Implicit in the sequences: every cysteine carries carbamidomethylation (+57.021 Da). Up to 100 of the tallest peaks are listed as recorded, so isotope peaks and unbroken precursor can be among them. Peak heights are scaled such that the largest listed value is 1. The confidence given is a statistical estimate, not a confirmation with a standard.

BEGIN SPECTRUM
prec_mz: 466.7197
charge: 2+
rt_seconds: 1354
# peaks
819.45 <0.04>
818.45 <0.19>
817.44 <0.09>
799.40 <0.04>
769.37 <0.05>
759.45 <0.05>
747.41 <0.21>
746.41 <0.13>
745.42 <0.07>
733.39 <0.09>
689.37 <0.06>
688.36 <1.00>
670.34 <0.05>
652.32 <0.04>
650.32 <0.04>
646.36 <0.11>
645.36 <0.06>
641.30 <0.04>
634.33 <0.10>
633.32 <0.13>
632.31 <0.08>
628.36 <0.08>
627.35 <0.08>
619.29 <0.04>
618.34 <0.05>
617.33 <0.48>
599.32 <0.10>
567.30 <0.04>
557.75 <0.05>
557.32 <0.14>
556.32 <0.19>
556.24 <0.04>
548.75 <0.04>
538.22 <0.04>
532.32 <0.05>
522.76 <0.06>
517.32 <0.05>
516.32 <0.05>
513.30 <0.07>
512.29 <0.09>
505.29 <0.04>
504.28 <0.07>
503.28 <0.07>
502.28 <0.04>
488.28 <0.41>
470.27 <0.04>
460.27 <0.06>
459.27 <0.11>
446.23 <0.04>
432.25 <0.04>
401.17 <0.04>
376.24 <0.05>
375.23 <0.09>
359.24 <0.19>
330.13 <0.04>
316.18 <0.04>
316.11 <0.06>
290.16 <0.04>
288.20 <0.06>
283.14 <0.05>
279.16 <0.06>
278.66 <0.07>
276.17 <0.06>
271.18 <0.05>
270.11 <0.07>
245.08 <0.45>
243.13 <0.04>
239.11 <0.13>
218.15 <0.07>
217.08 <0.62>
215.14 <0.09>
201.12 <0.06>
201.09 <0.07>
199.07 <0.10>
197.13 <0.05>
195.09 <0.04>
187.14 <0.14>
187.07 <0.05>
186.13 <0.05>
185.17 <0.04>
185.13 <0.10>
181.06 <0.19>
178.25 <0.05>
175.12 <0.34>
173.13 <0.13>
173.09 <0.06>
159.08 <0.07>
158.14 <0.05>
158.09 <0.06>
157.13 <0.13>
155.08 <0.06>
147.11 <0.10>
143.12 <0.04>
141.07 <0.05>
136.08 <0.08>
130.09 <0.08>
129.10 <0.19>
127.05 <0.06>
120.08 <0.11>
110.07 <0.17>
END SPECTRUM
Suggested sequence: DEAEEALR
Estimated probability: 99%
Mods: none | Calculated monoisotopic mass: 931.4247 Da | Backbone bonds with an ion: 6 of 7 | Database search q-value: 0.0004 | Observed mass: 931.425 Da
Annotation: y1-NH3 (158.09); y1 (175.12); a2 (217.08); b2 (245.08); y2-NH3 (271.18); y2 (288.20); b3 (316.11); internal-EAE (330.13); y3 (359.24); internal-AEEA (401.17); y4-H2O (470.27); y4 (488.28); y5-H2O (599.32); y5 (617.33); y6 (688.36); y6 M+1 (689.37); y7-H2O (799.40)

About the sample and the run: Source species: Moorella thermoacetica ATCC 39073. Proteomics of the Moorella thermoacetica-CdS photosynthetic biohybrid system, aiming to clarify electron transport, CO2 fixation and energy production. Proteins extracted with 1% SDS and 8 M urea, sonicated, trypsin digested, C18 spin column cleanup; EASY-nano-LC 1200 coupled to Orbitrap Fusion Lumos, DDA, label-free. The digest was prepared with trypsin. Spectra were recorded on Orbitrap Fusion Lumos using HCD fragmentation.